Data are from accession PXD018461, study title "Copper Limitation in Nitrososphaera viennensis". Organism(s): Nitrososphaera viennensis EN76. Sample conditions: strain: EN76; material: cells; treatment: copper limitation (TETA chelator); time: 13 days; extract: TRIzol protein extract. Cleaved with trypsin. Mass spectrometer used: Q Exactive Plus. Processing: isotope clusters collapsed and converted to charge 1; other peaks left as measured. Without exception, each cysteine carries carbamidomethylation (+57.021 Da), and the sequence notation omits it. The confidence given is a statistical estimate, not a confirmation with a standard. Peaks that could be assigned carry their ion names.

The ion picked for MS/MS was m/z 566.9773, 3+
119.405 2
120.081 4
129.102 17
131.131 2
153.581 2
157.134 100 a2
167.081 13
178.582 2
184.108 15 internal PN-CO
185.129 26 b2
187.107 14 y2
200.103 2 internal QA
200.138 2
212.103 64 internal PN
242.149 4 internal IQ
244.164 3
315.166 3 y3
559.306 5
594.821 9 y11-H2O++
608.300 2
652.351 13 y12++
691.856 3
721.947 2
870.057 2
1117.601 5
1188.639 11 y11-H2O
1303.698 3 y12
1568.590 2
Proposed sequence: AIPNPGDDKILHIQAP (confidence 0.90)
Modified residues: none; Chemical formula: C76H123N21O23; Monoisotopic mass: 1697.9101 Da; Mass error: +0.0 ppm; Matched intensity: 79%; Cleavages seen: 4 of 15; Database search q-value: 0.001; Precursor neutral mass: 1697.910 Da; Residues the ladder does not order: A1-I2, P3-N4, P5-I13, A15-P16